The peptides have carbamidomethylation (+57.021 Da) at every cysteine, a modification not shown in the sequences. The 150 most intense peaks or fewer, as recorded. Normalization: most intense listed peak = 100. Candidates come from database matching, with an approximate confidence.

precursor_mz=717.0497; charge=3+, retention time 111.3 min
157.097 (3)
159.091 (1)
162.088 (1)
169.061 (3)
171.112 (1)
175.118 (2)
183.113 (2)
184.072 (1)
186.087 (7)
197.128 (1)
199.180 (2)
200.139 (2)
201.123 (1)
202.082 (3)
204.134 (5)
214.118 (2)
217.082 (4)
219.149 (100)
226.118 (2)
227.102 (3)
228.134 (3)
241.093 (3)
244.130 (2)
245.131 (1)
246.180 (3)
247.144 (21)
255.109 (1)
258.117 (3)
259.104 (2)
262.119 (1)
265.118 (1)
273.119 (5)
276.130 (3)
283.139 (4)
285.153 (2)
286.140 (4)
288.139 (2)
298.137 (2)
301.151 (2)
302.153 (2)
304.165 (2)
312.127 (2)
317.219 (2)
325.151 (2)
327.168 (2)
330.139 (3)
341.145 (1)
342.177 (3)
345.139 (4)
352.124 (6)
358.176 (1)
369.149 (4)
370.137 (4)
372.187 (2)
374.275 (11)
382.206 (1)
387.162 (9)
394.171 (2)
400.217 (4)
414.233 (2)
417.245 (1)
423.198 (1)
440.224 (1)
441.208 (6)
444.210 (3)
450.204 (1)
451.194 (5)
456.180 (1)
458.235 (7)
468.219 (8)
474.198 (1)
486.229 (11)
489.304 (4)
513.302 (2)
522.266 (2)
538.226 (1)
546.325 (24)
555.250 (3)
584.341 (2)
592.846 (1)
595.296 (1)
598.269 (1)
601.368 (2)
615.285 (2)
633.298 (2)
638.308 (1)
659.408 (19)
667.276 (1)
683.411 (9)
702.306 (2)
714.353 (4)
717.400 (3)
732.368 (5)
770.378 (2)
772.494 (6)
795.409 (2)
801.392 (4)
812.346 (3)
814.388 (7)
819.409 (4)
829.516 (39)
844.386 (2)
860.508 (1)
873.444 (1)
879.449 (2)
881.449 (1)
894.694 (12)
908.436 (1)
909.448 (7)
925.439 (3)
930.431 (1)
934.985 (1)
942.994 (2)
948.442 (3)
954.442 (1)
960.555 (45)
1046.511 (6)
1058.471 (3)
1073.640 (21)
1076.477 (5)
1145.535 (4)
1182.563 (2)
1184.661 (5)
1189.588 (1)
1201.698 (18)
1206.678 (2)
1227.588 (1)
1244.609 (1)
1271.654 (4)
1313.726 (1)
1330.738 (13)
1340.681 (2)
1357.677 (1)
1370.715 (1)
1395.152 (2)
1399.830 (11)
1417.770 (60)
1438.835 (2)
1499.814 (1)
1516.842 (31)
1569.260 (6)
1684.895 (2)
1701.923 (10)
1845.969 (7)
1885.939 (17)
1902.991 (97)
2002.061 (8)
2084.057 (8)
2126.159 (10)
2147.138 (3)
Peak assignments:
246.180  y2
374.275  y3
489.304  y4
546.325  y5
659.408  y6
772.494  y7
829.516  y8
960.555  y9
1073.640  y10
1201.698  y11
1330.738  y12
1417.770  y13
1516.842  y14
1701.923  y16
1845.969  y18
1902.991  y19
2002.061  y20
247.144  b2
304.165  b3
633.298  b7
732.368  b8
948.442  b10
1189.588  b12
1184.661  y11-NH3
1499.814  y14-NH3
1684.895  y16-NH3
942.994  y19-H2O++
615.285  b7-H2O
714.353  b8-H2O
801.392  b9-H2O
930.431  b10-H2O
1885.939  b19-H2O
219.149  a2
157.097  int. VG
171.112  int. GL
184.072  int. GGS-H2O
186.087  int. GQ
200.139  int. QV-CO
202.082  int. GGS
214.118  int. VGG
217.082  int. SE
228.134  int. QV
244.130  int. DK
245.131  int. IM
255.109  int. SGQ-H2O
259.104  int. GGSG
273.119  int. SGQ
285.153  int. GQV
286.140  int. LGD
301.151  int. GDK
302.153  int. IMG
330.139  int. GSGQ
345.139  int. SEQ
372.187  int. SGQV
400.217  int. GDKV
414.233  int. LGDK
444.210  int. QVSE
Best match: FVGGSGQVSEQIMGLLGDKVK
Probability: 0.99
PTMs: none | Mass error: +1.1 ppm | Intensity explained: 70% | Bond coverage: 17 of 20 | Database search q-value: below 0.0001 | Order not fixed by the main ion series: G4-S5, G6-Q7, V20-K21

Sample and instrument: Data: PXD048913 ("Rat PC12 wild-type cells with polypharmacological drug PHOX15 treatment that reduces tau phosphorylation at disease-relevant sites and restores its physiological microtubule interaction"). Species: Rattus norvegicus. Proteins were proteolysed with trypsin. Mass spectrometer: Q Exactive.